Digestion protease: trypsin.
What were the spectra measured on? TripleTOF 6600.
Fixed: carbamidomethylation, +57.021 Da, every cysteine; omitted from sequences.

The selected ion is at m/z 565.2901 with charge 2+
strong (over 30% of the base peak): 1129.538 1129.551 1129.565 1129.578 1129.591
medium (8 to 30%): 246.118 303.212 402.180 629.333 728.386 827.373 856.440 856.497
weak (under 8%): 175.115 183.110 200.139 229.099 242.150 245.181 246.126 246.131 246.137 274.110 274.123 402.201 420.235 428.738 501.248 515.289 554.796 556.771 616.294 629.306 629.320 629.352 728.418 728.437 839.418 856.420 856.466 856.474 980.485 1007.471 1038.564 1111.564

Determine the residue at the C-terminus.
R (arginine).

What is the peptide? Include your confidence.
CLQVNPDKR
Confidence: very high, 98%

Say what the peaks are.
246.126 -> a(2), 274.123 -> b(2), 303.212 -> y(2), 402.180 -> b(3), 428.738 -> y(7)++, 501.248 -> b(4), 515.289 -> y(4), 556.771 -> prec-NH3++, 629.333 -> y(5), 728.418 -> y(6), 827.373 -> b(7), 856.466 -> y(7), 1129.578 -> prec

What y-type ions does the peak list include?
y2, y4, y5, y6 and y7.

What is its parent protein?
non-specific serine/threonine protein kinase (T265_12534, A0A075A614), residues 436 to 444 (other genes whose proteins hold it: 1).